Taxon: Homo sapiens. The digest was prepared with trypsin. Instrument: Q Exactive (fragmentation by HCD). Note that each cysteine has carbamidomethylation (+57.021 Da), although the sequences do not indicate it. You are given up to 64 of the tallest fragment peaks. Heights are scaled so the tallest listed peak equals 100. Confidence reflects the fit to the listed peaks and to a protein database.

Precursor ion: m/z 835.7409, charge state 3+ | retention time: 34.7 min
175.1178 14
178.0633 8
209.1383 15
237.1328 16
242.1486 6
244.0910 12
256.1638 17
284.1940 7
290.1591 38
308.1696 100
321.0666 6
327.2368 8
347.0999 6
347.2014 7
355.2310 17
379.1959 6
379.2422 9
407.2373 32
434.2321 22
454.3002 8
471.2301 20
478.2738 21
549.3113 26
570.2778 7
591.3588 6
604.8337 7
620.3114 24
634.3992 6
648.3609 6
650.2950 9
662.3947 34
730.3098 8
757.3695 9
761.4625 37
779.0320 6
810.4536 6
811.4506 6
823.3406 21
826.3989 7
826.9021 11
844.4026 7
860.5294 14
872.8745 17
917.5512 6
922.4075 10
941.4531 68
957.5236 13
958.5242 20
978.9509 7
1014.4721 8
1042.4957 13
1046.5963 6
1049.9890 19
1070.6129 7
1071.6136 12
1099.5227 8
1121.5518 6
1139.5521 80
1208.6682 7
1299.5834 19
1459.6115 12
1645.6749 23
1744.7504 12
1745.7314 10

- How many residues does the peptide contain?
  Its length is 23 residues.

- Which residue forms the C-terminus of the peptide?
  Arginine, symbol R.

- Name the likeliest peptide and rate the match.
  GIHVAALVVGECCPTPSHWSATR 99%

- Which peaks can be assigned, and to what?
  308.1696 is b3, 1139.5521 is y10, 941.4531 is y8, 290.1591 is b3-H2O, 761.4625 is b8, 662.3947 is b7, 407.2373 is b4, 549.3113 is b6, 620.3114 is y5, 1645.6749 is y14, 434.2321 is y4, 478.2738 is b5, 823.3406 is y14(2+), 471.2301 is y8(2+), 1049.9890 is y19(2+), 1299.5834 is y11, 872.8745 is y15(2+), 355.2310 is int. VAAL, 256.1638 is int. AAL, 237.1328 is int. HV, 209.1383 is int. HV-CO, 860.5294 is b9, 175.1178 is y1, 1042.4957 is y9, 1459.6115 is y12, 1744.7504 is y15, 922.4075 is y16(2+), 757.3695 is y6, 379.2422 is a4, 650.2950 is y11(2+), 1099.5227 is y20(2+), 1014.4721 is y18(2+), 730.3098 is y12(2+), 570.2778 is y10(2+), 978.9509 is y17(2+), 844.4026 is y7, 284.1940 is int. ALV, 347.2014 is y3, 347.0999 is int. GEC, 1046.5963 is b11, 634.3992 is a7, 321.0666 is int. CC, 917.5512 is b10, 779.0320 is y21(3+), 242.1486 is int. VAA, 1121.5518 is y10-H2O